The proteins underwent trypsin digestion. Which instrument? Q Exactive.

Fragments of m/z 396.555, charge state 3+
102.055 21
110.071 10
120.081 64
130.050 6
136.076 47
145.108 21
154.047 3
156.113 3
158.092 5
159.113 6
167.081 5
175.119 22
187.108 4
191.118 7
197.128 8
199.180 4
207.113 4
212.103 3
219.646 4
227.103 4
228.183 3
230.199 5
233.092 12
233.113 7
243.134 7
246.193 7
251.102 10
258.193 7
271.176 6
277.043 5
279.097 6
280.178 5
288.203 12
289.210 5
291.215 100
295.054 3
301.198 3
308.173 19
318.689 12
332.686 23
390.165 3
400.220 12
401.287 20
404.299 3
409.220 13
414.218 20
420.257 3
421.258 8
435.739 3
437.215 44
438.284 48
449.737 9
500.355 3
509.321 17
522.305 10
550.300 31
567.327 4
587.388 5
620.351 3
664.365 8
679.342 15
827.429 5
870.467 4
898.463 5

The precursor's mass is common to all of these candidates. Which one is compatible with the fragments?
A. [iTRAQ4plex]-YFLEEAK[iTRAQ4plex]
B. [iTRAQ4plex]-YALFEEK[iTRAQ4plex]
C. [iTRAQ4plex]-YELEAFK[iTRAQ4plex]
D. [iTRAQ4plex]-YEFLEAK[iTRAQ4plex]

The answer is C. How many b and y ions match? 2 for A, 3 for B, 8 for C and 3 for D.

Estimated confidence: high, 95%
What each peak is: y1 291.215, immonium F 120.081, y2 438.284, immonium Y 136.076, b2 437.215, b3 550.300, immonium E 102.055, whole tag 145.108, b1 308.173, y3 509.321, b4 679.342, a2 409.220, a3 522.305, y2-NH3 421.258, internal EL 243.134, a1 280.178, y2(2+) 219.646, y4-H2O 620.351